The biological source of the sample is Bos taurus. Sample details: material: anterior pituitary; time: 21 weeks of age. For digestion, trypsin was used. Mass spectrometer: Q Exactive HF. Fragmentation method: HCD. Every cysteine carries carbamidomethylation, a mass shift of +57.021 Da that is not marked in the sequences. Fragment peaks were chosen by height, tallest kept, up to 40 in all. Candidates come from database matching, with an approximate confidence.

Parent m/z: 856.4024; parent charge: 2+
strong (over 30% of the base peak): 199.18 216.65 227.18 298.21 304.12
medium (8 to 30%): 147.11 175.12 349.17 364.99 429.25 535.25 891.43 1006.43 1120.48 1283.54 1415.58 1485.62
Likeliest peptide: LIAMYNDGAEVWDSK
Chance of being right: 0.99
Alternative assignments: none
Elemental formula: C76H114N18O25S
Precursor mass error: -1.2 ppm
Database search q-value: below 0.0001
Protein match: WD repeat-containing protein 11 (WDR11, A0AAA9TZ92)
Location: 787-801
Precursor neutral mass: 1710.790 Da
Order not shown by the fragments: G8-V11, D13-S14
Fragment matches:
y1 147.11
a2 199.18
b2 227.18
b3 298.21
y3 349.17
b4 429.25
y4 535.25
y8 891.43
y9 1006.43
y10 1120.48
y11 1283.54
y13 1485.62